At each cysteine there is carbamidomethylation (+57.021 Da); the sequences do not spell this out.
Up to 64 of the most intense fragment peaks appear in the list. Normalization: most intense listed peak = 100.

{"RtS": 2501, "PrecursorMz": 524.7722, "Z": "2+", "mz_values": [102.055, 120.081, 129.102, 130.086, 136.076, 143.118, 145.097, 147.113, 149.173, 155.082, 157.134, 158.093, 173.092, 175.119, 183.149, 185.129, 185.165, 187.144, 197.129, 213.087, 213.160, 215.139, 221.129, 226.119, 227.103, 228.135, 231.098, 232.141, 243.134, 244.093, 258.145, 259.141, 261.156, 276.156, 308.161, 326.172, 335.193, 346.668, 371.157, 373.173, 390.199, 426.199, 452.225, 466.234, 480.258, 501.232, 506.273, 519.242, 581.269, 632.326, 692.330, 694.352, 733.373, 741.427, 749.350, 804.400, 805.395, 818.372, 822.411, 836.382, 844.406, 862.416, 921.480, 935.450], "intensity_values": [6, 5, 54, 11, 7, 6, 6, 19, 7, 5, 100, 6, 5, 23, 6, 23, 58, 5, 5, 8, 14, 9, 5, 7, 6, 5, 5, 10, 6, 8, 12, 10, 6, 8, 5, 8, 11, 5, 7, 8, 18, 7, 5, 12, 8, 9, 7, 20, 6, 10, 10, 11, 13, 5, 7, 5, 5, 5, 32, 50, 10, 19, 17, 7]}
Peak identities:
102.06	Imm-E
129.10	y1-H2O
130.09	y1-NH3
147.11	y1
185.17	a2
213.16	b2
335.19	y3
346.67	y6^2+
371.16	internal SGPE
466.23	y4
692.33	y6
749.35	y7
818.37	y8-H2O
836.38	y8
935.45	y9
Putative peptide: IVSGPEMSTK
P(correct): 0.99
Other candidates: none found
PTMs: none
Explained intensity: 34%
Protein: Ribonuclease J (rnj, D5RD58)
Organism: Fusobacterium nucleatum
Order taken from the database: P5-E6, S8-T9
Another precursor seems to contribute: AIETIENEK/2 at m/z 523.77, with b2 185.13, y2 276.16, y3 390.20, y4 519.24, y5 632.33, y6 733.37, y7 862.42

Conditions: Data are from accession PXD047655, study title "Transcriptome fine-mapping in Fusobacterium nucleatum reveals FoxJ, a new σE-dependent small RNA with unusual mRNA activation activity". This sample is of Fusobacterium nucleatum subsp. nucleatum ATCC 23726 origin. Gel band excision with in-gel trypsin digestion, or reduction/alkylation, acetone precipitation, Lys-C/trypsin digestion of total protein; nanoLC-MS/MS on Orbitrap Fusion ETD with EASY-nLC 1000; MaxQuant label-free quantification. Recorded for this sample: strain: ATCC 23726; material: cells; genome: NZ_CP028109.1. Proteolytic enzyme: trypsin. The mass spectrometer used was Orbitrap Fusion, with HCD as the fragmentation method.